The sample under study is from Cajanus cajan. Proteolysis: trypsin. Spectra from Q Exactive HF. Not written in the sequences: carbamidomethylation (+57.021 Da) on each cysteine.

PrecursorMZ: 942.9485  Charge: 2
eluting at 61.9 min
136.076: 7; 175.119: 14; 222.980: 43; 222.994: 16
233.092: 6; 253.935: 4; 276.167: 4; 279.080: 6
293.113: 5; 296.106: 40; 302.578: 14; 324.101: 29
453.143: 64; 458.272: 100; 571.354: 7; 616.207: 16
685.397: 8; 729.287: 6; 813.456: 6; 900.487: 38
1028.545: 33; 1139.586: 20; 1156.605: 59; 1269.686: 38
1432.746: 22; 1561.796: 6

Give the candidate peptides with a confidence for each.
CYEYIQQSQNIPSVR - near certain

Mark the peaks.
immonium Y 136.076, y1 175.119, internal YE 293.113, a2 296.106, b2 324.101, b3 453.143, y4 458.272, y5 571.354, b4 616.207, y6 685.397, b5 729.287, y7 813.456, y8 900.487, y9 1028.545, y10-NH3 1139.586, y10 1156.605, y11 1269.686, y12 1432.746, y13 1561.796

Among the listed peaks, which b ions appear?
b2, b3, b4 and b5.

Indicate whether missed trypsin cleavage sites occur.
None present.

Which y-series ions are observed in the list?
y1, y4, y5, y6, y7, y8, y9, y10, y11, y12 and y13.